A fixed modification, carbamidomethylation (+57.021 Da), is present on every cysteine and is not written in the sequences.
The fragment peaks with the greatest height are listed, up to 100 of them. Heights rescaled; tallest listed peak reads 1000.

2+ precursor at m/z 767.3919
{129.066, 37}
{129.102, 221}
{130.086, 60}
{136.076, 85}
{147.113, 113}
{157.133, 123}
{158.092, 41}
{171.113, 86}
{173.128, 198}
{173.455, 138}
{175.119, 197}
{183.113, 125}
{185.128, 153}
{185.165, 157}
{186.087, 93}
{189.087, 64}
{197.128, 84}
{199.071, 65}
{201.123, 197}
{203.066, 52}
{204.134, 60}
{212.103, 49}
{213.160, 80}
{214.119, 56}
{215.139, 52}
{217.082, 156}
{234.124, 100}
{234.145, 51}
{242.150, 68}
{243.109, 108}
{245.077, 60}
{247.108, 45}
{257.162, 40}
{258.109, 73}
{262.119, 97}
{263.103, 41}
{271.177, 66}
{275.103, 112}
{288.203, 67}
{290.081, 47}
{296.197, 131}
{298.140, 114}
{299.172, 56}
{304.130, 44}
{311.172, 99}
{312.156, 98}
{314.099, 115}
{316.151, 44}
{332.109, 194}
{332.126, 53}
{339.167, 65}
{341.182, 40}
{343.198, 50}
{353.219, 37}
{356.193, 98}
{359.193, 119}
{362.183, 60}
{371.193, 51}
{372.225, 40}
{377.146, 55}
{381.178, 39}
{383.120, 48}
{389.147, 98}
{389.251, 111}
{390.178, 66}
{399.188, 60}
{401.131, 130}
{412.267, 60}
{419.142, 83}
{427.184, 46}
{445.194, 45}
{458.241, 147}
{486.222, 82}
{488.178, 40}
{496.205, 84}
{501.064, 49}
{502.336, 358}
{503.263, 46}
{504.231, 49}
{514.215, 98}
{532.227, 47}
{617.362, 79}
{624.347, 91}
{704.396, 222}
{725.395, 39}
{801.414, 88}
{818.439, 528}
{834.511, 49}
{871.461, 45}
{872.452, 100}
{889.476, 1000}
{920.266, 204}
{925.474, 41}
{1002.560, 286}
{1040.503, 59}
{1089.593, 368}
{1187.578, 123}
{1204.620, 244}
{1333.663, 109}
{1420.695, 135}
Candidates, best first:
1. ISEDSLANSDLTLR - 99%
Modified residues: none
Theoretical neutral mass: 1532.7682 Da
Precursor mass error: +0.7 ppm
Intensity explained: 60%
Species: Fusobacterium nucleatum
Measured neutral mass: 1532.769 Da
Residues the ladder does not order: none
Ion assignments: 175.119 y1, 288.203 y2, 389.251 y3, 502.336 y4, 617.362 y5, 704.396 y6, 818.439 y7, 889.476 y8, 1002.560 y9, 1089.593 y10, 1204.620 y11, 1333.663 y12, 1420.695 y13, 201.123 b2, 445.194 b4, 532.227 b5, 158.092 y1-NH3, 271.177 y2-NH3, 372.225 y3-NH3, 801.414 y7-NH3, 871.461 y8-H2O, 872.452 y8-NH3, 183.113 b2-H2O, 312.156 b3-H2O, 427.184 b4-H2O, 514.215 b5-H2O, 173.128 a2, 504.231 a5, 157.133 internal-LA-CO, 185.128 internal-LA, 186.087 internal-AN, 189.087 internal-SE-CO, 197.128 internal-LT-H2O, 199.071 internal-SE-H2O, 203.066 internal-DS, 215.139 internal-LT, 217.082 internal-SE, 245.077 internal-ED, 298.140 internal-DSL-H2O, 299.172 internal-LAN, 314.099 internal-SED-H2O, 316.151 internal-DSL, 332.109 internal-SED, 419.142 internal-SEDS

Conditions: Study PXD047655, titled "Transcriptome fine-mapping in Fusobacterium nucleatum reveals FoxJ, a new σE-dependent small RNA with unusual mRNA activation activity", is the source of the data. The origin of the sample is Fusobacterium nucleatum subsp. nucleatum ATCC 23726. Experimental condition: strain: ATCC 23726; material: cells; genome: NZ_CP028109.1. Proteolytic enzyme: trypsin. MS2 spectra: HCD, acquired on Orbitrap Fusion.